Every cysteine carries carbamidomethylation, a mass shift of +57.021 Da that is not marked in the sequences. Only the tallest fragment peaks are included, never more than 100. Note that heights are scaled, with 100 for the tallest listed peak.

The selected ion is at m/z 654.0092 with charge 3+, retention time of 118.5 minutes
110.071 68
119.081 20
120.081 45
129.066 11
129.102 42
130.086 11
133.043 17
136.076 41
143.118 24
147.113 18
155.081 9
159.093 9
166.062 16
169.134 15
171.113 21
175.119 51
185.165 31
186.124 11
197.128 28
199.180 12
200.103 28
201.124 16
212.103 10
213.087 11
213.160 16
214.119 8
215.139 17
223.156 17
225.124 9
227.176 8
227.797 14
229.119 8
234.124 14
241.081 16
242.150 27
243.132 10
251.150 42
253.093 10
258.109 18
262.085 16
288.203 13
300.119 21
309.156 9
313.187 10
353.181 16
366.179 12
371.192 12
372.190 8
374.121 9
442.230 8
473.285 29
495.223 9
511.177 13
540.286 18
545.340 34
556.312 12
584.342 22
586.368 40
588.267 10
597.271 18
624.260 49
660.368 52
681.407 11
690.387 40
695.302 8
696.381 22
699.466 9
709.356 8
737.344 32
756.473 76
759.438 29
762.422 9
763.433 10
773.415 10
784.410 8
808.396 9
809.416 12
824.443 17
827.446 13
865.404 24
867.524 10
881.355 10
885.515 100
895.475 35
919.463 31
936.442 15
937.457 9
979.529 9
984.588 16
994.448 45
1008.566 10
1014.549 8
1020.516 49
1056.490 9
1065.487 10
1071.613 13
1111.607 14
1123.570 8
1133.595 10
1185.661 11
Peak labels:
m/z 175.12: y1
m/z 288.20: y2
m/z 545.34: y5
m/z 660.37: y6
m/z 759.44: y7
m/z 919.46: y8
m/z 1020.52: y9
m/z 1133.60: y10
m/z 171.11: b2
m/z 242.15: b3
m/z 353.18: b4-NH3
m/z 809.42: b9-H2O
m/z 143.12: a2
m/z 313.19: internal LAQ
m/z 133.04: imm(C(cam))
Call: GLAQADGTLITCVDSGILR, firm
Mods: only the fixed ones
Molecular formula: C82H142N24O29S
Precursor mass error: -1.9 ppm
Share of listed intensity explained: 20%
Backbone bonds with an ion: 10 of 18
Source protein: WD repeat-containing protein 74 (Wdr74, Q8VCG3)
Location: 92-110
Taxon: Mus musculus
Precursor neutral mass: 1959.006 Da

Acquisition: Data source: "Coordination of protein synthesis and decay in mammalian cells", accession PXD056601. The sample under study is from Mus musculus. The protease used was trypsin. For these measurements the instrument was Orbitrap Exploris 480 and fragmentation was done by HCD.